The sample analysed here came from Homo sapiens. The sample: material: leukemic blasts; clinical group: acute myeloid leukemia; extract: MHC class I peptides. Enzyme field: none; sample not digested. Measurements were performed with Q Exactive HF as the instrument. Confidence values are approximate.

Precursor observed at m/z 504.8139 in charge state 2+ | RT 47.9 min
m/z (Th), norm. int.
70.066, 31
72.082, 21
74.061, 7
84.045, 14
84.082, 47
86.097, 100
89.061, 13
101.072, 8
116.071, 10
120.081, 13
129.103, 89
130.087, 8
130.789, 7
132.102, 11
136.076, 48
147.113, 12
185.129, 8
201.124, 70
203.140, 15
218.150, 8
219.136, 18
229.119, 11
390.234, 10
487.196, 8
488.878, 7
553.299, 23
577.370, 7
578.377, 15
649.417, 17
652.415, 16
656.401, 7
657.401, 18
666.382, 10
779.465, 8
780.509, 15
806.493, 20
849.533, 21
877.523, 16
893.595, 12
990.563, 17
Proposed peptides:
1. DIKKAHLAL, 99%
Modifications: none
Elemental formula: C46H81N13O12
Mass error: +0.5 ppm
Matched intensity: 44%
Cleavages seen: 5 of 8
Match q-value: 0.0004
From protein: Transcriptional regulator ATRX (ATRX, P46100)
Position in protein: 401-409
Protein's organism: Homo sapiens
Order not shown by the fragments: K4-L7
Fragment assignments:
- 132.102: y1
- 203.140: y2
- 652.415: y6
- 780.509: y7
- 893.595: y8
- 229.119: b2
- 806.493: b7
- 877.523: b8
- 185.129: y2-H2O
- 201.124: a2
- 849.533: a8
- 84.082: K-NH3 immonium
- 86.097: L/I immonium